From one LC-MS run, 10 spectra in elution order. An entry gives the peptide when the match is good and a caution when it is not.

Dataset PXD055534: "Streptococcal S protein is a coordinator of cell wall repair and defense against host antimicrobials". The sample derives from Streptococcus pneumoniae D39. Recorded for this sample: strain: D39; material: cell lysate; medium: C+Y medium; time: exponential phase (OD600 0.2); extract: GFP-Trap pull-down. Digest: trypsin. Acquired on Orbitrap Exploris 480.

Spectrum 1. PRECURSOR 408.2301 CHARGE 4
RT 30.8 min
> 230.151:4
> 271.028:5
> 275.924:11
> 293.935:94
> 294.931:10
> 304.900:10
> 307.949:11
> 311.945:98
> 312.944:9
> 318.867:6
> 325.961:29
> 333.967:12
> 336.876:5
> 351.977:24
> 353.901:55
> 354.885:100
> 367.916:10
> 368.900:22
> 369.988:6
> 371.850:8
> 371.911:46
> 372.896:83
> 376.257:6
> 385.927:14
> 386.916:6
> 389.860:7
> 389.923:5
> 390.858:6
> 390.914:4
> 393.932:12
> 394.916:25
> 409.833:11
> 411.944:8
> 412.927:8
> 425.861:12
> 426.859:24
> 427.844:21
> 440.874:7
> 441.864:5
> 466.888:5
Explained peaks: 376.257 -> y3 | 230.151 -> a2
Rank 1: KEISQLHTM[Oxidation]AVTKK (60%)

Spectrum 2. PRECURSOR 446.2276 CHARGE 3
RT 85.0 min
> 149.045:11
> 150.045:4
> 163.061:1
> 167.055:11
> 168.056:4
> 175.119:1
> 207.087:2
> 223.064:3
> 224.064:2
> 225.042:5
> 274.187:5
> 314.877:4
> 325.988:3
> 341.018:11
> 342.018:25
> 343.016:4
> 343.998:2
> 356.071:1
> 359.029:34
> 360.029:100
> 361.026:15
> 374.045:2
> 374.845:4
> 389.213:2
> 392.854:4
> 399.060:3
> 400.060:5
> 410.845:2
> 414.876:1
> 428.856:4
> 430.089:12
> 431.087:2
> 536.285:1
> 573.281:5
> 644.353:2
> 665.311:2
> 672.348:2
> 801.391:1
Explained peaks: 175.119 -> y1 | 274.187 -> y2 | 389.213 -> y3 | 536.285 -> y4 | 573.281 -> b5 | 672.348 -> b6 | 801.391 -> b7 | 644.353 -> a6
Rank 1: MRDLGVEFDVR (90%)
Calculated mass: 1335.6605 Da

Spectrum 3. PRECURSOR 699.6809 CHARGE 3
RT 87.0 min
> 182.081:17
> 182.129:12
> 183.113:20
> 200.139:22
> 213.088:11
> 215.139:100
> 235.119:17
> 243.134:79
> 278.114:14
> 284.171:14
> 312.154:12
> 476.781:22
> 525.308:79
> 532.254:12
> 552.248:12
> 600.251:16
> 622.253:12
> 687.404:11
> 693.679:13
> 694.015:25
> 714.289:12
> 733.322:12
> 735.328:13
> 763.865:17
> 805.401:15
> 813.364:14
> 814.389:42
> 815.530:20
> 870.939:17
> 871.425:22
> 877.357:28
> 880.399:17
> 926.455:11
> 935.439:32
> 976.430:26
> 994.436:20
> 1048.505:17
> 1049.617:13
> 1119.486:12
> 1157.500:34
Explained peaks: 284.171 -> y2 | 763.865 -> y12²⁺ | 870.939 -> y14²⁺ | 935.439 -> y15²⁺ | 814.389 -> b14²⁺ | 926.455 -> y15-H2O²⁺ | 805.401 -> b14-H2O²⁺ | 200.139 -> a2 | 693.679 -> prec-H2O³⁺ | 694.015 -> prec-NH3³⁺
Rank 1: QVEITGDEDRLELEWHK (90%)
Calculated mass: 2096.0174 Da

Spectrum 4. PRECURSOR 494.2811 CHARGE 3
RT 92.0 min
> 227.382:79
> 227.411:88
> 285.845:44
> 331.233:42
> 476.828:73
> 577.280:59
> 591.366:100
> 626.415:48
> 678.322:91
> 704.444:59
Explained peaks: 577.280 -> y7 | 678.322 -> y8 | 591.366 -> b5 | 704.444 -> b6
Rank 1: QLHLVIVTGMGGAGK (90%)
Calculated mass: 1479.8232 Da

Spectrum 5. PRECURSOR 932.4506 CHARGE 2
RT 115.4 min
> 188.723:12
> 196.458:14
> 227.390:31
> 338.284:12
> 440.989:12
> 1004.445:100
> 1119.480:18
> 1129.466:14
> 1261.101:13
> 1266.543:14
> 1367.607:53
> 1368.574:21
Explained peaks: 1004.445 -> y7 | 1119.480 -> y8 | 1266.543 -> y9 | 1367.607 -> y10
Rank 1: LGINVTFDPYYQYDR (90%)
Calculated mass: 1862.8839 Da

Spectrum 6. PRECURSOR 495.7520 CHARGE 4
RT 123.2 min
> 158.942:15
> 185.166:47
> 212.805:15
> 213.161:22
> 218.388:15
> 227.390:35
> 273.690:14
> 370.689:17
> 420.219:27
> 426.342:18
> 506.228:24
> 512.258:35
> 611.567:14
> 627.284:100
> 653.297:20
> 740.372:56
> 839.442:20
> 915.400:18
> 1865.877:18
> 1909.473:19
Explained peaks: 512.258 -> y4 | 627.284 -> y5 | 740.372 -> y6 | 370.689 -> y6²⁺ | 839.442 -> y7 | 420.219 -> y7²⁺ | 506.228 -> b4 | 653.297 -> b5 | 915.400 -> b7 | 185.166 -> int IV-CO | 213.161 -> int IV
Rank 1: FDKDFFDLIVIDEAHR (90%)
Calculated mass: 1978.9789 Da

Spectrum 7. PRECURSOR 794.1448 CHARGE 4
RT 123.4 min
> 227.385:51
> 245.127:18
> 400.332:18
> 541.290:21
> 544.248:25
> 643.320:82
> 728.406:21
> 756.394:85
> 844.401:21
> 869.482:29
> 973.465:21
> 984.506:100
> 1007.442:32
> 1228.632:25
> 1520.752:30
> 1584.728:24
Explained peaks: 1007.442 -> y9 | 1584.728 -> y14 | 973.465 -> y17²⁺ | 544.248 -> b5 | 643.320 -> b6 | 756.394 -> b7 | 869.482 -> b8 | 984.506 -> b9 | 541.290 -> b10²⁺ | 1228.632 -> b11 | 728.406 -> a7 | 245.127 -> int PF
Rank 1: RSENGVIIDPFFLTPEHTIAEADELM[Oxidation]GR (90%)
Calculated mass: 3172.5499 Da

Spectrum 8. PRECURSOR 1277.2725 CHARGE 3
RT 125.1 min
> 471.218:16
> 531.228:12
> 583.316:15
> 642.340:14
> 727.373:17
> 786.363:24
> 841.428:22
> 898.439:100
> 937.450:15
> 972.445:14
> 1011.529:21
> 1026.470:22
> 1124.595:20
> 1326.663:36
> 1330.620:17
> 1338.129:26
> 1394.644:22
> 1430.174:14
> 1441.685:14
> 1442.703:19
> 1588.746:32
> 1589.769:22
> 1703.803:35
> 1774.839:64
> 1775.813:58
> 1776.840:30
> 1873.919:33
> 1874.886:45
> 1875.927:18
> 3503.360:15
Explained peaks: 583.316 -> y5 | 727.373 -> y7 | 841.428 -> y8 | 898.439 -> y9 | 1011.529 -> y10 | 1124.595 -> y11 | 1326.663 -> y13 | 1441.685 -> y14 | 1588.746 -> y15 | 1703.803 -> y16 | 1774.839 -> y17 | 1873.919 -> y18 | 937.450 -> y18²⁺ | 471.218 -> b5 | 786.363 -> b8 | 972.445 -> b9 | 1026.470 -> b10-NH3
Rank 1: LGNDASIDWAIGVMNEGNVVADFDSDLIGNGSHADLK (90%)
Calculated mass: 3828.7901 Da

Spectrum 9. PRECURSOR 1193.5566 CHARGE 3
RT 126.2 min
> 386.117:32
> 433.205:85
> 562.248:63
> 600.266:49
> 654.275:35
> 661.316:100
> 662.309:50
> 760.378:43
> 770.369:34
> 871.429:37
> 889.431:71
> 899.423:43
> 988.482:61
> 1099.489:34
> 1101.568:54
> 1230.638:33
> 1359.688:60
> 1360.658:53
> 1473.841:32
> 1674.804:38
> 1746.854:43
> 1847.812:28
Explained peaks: 433.205 -> y4 | 562.248 -> y5 | 661.316 -> y6 | 760.378 -> y7 | 889.431 -> y8 | 988.482 -> y9 | 1101.568 -> y10 | 1230.638 -> y11 | 1359.688 -> y12 | 1674.804 -> y15 | 600.266 -> b6 | 770.369 -> b8 | 899.423 -> b9 | 1099.489 -> b11 | 871.429 -> y8-H2O | 654.275 -> b7-NH3
Rank 1: QGEDAVAVEAEFAASETQADSIEEIVEVVEGDNK (90%)
Calculated mass: 3577.6431 Da

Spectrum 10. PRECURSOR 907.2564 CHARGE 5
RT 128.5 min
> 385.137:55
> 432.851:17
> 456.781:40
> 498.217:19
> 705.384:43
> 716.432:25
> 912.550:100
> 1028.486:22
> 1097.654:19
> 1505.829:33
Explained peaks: 716.432 -> y7 | 912.550 -> y9 | 456.781 -> y9²⁺ | 705.384 -> y14²⁺ | 1028.486 -> b9 | 385.137 -> int PGDD | 498.217 -> int PGDDL
Rank 1: VDLVDDEELLELVEMEIRDLLSEYDFPGDDLPVIQGSALK (60%)